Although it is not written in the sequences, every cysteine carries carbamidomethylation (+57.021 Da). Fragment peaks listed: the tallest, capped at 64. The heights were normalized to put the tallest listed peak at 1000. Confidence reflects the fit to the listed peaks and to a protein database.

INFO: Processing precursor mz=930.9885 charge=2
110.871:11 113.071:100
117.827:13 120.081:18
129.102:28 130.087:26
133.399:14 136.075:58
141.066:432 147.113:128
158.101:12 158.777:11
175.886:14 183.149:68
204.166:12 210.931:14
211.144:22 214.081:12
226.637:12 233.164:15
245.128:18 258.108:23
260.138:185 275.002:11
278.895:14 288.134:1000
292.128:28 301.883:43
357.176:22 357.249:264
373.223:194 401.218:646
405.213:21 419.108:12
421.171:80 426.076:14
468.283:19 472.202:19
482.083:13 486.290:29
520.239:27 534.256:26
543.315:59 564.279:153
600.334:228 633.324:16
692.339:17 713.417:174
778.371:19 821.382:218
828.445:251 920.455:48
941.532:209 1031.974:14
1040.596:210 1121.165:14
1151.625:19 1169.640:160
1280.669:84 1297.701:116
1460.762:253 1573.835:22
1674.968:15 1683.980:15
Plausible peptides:
- (+43.01)-PFIYQEVIDLGGEPIK | 99%
Molecular formula: C87H133N19O26; Matched intensity: 94%; Bonds covered: 14 of 15; Observed mass: 1859.962 Da
Peak identities: 288.134 (b2), 401.218 (b3), 141.066 (b1), 357.249 (y3), 1460.762 (y13), 828.445 (y8), 600.334 (y6), 821.382 (b6), 1040.596 (y10), 941.532 (y9), 373.223 (a3), 260.138 (a2), 713.417 (y7), 1169.640 (y11), 564.279 (b4), 147.113 (y1), 1297.701 (y12), 113.071 (a1), 1280.669 (y12-17), 421.171 (internal YQE), 183.149 (internal PI-28), 543.315 (y5), 136.075 (imm(Y)), 920.455 (b7), 486.290 (y4), 129.102 (y1-18), 292.128 (internal YQ), 520.239 (internal YQEV), 130.087 (y1-17), 534.256 (internal IYQE), 258.108 (internal QE), 211.144 (internal PI), 1573.835 (y14), 357.176 (internal QEV), 405.213 (internal IYQ), 468.283 (y4-18), 1151.625 (y11-18), 120.081 (imm(F)), 692.339 (b5)

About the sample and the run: Source species: Homo sapiens. The sample: material: saliva; clinical group: healthy; fraction: 6. Digestion of the proteins employed trypsin. Fragmentation = HCD.